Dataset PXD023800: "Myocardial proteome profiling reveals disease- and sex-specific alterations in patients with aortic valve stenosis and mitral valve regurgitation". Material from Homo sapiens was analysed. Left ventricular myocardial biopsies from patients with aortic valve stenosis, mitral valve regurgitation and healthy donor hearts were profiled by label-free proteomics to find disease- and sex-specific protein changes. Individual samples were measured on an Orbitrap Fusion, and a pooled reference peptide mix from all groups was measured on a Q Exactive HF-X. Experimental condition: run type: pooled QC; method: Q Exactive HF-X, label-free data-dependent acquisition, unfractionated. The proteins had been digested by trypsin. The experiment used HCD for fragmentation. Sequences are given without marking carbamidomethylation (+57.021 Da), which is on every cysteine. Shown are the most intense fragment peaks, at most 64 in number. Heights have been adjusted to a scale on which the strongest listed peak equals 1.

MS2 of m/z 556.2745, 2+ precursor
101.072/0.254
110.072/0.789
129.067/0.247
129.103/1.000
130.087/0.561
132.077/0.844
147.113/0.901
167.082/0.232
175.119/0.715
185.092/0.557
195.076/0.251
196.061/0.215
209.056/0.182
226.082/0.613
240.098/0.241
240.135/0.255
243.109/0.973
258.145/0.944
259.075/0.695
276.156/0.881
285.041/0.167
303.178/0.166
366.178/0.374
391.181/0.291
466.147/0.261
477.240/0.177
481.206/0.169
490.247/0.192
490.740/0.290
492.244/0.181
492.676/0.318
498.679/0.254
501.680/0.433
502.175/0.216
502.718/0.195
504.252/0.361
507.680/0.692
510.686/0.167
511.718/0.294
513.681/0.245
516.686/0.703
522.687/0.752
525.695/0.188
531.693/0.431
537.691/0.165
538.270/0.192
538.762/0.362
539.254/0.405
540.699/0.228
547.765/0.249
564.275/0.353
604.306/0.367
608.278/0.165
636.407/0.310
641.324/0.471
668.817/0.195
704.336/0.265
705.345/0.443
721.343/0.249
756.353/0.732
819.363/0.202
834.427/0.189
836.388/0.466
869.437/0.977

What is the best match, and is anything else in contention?
NQIDHIDEK
ID confidence: firm

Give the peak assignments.
y1-18 (129.103), y7 (869.437), b2 (243.109), y2-18 (258.145), y1 (147.113), y2 (276.156), H immonium (110.072), y6 (756.353), b2-17 (226.082), y1-17 (130.087), y5 (641.324), b7 (836.388), int IDH (366.178), y3 (391.181), y8-17^2 (490.740), b6-17 (704.336), Q immonium (101.072), precursor-17^2 (547.765), b7-17 (819.363), y8-18^2 (490.247), int DHID (481.206), b5 (608.278)

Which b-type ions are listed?
b2, b5 and b7.

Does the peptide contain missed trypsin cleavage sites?
Zero.

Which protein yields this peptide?
Lumican (LUM, P51884), residues 76 to 84.